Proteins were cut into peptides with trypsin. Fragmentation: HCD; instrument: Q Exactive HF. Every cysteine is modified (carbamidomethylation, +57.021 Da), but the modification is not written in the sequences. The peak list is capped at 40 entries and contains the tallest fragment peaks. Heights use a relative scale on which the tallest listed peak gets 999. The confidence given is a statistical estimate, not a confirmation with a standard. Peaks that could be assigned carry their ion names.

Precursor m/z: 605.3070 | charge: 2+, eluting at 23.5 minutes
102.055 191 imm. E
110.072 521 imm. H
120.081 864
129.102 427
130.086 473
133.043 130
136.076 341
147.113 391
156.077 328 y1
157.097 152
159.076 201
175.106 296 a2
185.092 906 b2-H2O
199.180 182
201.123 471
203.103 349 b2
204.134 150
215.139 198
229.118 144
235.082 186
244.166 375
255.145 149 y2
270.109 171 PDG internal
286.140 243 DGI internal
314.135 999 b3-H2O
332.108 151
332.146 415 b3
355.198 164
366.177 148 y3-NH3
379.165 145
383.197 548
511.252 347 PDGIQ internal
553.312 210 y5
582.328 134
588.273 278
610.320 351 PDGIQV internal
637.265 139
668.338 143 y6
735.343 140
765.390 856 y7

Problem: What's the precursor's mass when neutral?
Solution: It comes to 1208.599 Da, via (m/z − 1.00728) × 2.

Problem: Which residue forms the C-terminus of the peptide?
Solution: Residue: histidine (H).

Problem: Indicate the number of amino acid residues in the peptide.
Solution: Residue count: 11.

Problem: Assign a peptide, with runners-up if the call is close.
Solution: TTELPDGIQVH 0.99

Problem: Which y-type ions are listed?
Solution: y1, y2, y5, y6 and y7.

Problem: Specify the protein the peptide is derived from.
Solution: Pentafunctional AROM polypeptide (ARO1, P08566), residues 784 to 794.

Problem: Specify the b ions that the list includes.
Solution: b2 and b3.

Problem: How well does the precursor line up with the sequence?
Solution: Computed m/z 605.3091, giving -3.5 ppm error.